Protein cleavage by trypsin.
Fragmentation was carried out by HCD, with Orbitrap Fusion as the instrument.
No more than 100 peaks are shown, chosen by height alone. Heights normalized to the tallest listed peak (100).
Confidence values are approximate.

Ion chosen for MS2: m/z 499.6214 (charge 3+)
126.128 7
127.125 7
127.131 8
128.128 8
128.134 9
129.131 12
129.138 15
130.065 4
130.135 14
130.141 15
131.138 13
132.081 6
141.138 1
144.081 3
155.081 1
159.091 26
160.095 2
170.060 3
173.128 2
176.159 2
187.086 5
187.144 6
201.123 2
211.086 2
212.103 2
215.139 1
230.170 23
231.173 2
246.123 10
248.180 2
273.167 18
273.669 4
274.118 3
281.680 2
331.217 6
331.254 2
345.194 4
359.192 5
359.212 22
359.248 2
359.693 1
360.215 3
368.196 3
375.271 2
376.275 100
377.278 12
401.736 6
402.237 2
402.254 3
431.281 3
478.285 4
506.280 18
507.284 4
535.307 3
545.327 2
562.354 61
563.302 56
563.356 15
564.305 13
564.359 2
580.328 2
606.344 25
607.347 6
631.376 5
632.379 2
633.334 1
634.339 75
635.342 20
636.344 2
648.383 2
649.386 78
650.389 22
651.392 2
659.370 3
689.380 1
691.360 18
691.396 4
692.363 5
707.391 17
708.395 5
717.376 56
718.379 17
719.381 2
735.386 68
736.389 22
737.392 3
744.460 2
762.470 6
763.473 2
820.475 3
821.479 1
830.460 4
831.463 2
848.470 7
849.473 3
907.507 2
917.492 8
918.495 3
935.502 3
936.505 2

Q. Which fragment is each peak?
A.
mz,ion
376.28,y1
562.35,y2
281.68,y2++
649.39,y3
762.47,y4
359.21,b1
506.28,b2
563.30,b3
634.34,b4
735.39,b5
848.47,b6
935.50,b7
359.25,y1-NH3
545.33,y2-NH3
273.17,y2-NH3++
631.38,y3-H2O
744.46,y4-H2O
717.38,b5-H2O
830.46,b6-H2O
917.49,b7-H2O
331.22,a1
478.29,a2
535.31,a3
606.34,a4
707.39,a5
820.48,a6
907.51,a7
173.13,int(LS-CO)
187.14,int(TL-CO)
201.12,int(LS)
215.14,int(TL)
246.12,int(SW-CO)
274.12,int(SW)
159.09,immonium W
230.17,whole tag
126.13,reporter
127.13,reporter
127.13,reporter
128.13,reporter
128.13,reporter
129.13,reporter
129.14,reporter
130.14,reporter
130.14,reporter
131.14,reporter
160.10,immonium W isotope
231.17,whole tag isotope
273.67,y2-NH3++ isotope
360.22,b1 isotope
377.28,y1 isotope
507.28,b2 isotope
563.36,y2 isotope
564.31,b3 isotope
564.36,y2 2nd isotope
607.35,a4 isotope
632.38,y3-H2O isotope
635.34,b4 isotope
636.34,b4 2nd isotope
650.39,y3 isotope
651.39,y3 2nd isotope
708.40,a5 isotope
718.38,b5-H2O isotope
719.38,b5-H2O 2nd isotope
736.39,b5 isotope
737.39,b5 2nd isotope
763.47,y4 isotope
821.48,a6 isotope
831.46,b6-H2O isotope
849.47,b6 isotope
918.50,b7-H2O isotope
936.51,b7 isotope

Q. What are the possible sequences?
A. [TMT6plex]-EFGATLSWK[TMT6plex] (confident)

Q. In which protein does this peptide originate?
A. Eukaryotic translation initiation factor 3 subunit J (eIF3j, Q7K550), residues 138 to 146.

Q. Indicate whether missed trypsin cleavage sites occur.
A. No, none.